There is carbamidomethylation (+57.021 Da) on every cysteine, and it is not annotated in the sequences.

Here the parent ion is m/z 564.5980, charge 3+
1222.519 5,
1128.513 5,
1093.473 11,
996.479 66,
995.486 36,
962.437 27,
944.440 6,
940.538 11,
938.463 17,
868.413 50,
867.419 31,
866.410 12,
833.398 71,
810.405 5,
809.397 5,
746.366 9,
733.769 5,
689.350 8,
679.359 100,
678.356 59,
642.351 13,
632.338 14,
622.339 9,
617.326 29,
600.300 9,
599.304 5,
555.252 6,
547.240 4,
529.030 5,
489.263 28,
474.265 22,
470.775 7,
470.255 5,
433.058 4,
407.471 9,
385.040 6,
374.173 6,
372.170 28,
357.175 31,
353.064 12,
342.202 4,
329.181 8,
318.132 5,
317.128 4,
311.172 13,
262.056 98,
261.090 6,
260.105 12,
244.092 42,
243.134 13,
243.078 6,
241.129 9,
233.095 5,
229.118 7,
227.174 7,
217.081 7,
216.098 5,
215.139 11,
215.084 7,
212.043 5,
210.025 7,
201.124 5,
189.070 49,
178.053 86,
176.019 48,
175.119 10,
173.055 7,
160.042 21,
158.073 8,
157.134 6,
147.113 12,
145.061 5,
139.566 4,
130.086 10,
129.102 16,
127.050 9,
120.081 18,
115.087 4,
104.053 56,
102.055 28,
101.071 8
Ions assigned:
  833.398 y7
  104.053 immonium M
  244.092 b3
  357.175 b4
  617.326 y5
  489.263 y4
  102.055 immonium E
  962.437 y8
  129.102 y1-H2O
  147.113 y1
  1093.473 y9
  130.086 y1-NH3
  746.366 y6
  600.300 y5-NH3
  101.071 immonium Q
  329.181 a4
  173.055 b2
  944.440 y8-H2O
  374.173 internal-IEM
  1222.519 y10
  145.061 a2
  216.098 a3
  470.255 b5
  599.304 b6
  547.240 y9++
Best hit: GDALIEMESEQDVQK
P(correct): 99%
Modifications: none | Monoisotopic mass: 1690.7720 Da | Intensity explained: 30% | Bonds covered: 11 of 14 | From protein: G-rich sequence factor 1 (GRSF1, Q12849) | Residues: 194-208 | Observed mass: 1690.772 Da | Residues the ladder does not order: G1-D2, D12-Q14

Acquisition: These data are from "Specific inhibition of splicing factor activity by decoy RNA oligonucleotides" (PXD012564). Origin (species): Homo sapiens. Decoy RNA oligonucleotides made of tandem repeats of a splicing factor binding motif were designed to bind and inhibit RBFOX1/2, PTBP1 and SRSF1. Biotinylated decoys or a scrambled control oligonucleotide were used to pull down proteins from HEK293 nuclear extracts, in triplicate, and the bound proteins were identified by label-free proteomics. Experimental condition: strain: HEK293; material: nuclear extract; extract: biotinylated RNA oligonucleotide pull-down. Enzyme used for proteolysis: trypsin. MS instrument: Q Exactive. Fragments with a clear isotope pattern were recalculated as singly charged ions.